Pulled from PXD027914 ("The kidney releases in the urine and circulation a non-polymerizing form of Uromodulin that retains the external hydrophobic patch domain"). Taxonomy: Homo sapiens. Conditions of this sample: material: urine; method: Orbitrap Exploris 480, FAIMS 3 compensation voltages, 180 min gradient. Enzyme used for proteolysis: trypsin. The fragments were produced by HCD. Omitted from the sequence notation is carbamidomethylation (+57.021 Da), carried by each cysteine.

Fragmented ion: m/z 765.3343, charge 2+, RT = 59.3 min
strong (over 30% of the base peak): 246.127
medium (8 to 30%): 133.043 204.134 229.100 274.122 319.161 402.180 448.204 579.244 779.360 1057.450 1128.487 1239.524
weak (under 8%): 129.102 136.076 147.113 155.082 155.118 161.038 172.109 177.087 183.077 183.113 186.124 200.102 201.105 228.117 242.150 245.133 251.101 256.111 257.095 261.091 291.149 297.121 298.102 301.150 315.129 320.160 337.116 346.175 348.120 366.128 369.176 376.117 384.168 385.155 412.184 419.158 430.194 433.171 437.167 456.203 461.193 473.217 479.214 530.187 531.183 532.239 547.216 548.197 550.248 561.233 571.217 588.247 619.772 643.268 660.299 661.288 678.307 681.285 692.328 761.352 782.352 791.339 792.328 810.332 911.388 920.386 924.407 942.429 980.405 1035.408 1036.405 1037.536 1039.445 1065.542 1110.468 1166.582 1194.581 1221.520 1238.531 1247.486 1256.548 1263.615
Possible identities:
* CIQAN[Deamidated]YSLMEN[Deamidated]GK, 99%
Molecular formula: C63H100N16O24S2
Share of listed intensity explained: 75%
Backbone bonds with an ion: 11 of 12
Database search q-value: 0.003
Organism: Homo sapiens
Stretches of unproven order: C1-I2
Peak assignments:
129.102,y1-18
133.043,a1
136.076,immonium Y
147.113,y1
172.109,QA-28 internal
186.124,y2-18
200.102,QA internal
204.134,y2
242.150,IQ internal
245.133,LM internal
246.127,a2
251.101,YS internal
256.111,b2-18
261.091,ME internal
274.122,b2
301.150,y3-18
315.129,QAN[Deamidated] internal
319.161,y3
348.120,N[Deamidated]YS-18 internal
366.128,N[Deamidated]YS internal
376.117,MEN[Deamidated] internal
384.168,b3-18
385.155,b3-17
402.180,b3
430.194,y4-18
437.167,AN[Deamidated]YS internal
448.204,y4
473.217,b4
479.214,N[Deamidated]YSL internal
561.233,y5-18
571.217,b5-17
579.244,y5
588.247,b5
619.772,y11-18^2
692.328,y6
761.352,y7-18
779.360,y7
924.407,y8-18
942.429,y8
1039.445,y9-18
1057.450,y9
1110.468,y10-18
1128.487,y10
1238.531,y11-18
1239.524,y11-17
1256.548,y11